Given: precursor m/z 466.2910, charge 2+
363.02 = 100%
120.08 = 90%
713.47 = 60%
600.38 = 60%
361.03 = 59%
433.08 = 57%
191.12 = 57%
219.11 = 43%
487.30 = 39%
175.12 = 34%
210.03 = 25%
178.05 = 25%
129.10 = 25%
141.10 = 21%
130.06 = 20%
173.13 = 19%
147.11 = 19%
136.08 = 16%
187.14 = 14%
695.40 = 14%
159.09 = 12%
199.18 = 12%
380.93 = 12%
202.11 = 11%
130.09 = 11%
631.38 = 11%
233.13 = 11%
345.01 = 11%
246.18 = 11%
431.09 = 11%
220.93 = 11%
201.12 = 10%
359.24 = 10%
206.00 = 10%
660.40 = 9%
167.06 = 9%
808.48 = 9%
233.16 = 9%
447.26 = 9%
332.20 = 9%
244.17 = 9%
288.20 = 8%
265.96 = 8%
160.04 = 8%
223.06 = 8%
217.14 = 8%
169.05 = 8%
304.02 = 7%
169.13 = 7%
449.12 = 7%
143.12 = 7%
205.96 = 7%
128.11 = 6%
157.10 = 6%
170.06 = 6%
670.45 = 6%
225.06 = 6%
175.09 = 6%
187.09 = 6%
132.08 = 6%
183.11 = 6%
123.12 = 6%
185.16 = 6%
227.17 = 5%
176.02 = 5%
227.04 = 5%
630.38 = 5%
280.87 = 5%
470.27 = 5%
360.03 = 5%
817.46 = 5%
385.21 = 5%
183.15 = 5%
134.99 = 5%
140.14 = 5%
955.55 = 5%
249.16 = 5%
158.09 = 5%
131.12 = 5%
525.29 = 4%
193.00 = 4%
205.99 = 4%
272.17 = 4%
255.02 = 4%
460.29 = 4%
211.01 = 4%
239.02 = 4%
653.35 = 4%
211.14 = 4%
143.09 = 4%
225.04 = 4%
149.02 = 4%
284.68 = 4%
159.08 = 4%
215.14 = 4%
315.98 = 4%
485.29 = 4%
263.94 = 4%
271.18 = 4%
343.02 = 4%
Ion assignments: 175.12 y1; 288.20 y2; 359.24 y3; 487.30 y4; 600.38 y5; 713.47 y6; 219.11 b2; 332.20 b3; 158.09 y1-NH3; 271.18 y2-NH3; 470.27 y4-NH3; 191.12 a2; 120.08 F immonium
Call: AFLLQALR
How sure: near certain, 99%
Mods: none; Molecular formula: C44H74N12O10; Theoretical neutral mass: 930.5651 Da; Precursor error: +2.5 ppm; Backbone bonds with an ion: 6 of 7; Source protein: LisH domain-containing protein ARMC9 (ARMC9, Q7Z3E5); Species: Homo sapiens; Neutral mass: 930.567 Da
Probable co-eluting peptide: VTMLFLGLHNVR, 3+, precursor 467.27. Ions: 201.12 b2; 525.29 y4; 695.40 y6; 808.48 y7; 955.55 y8

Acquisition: Material from Homo sapiens was analysed. The peptides come from proteins digested with trypsin. Note that the data were acquired on Q Exactive HF with HCD fragmentation.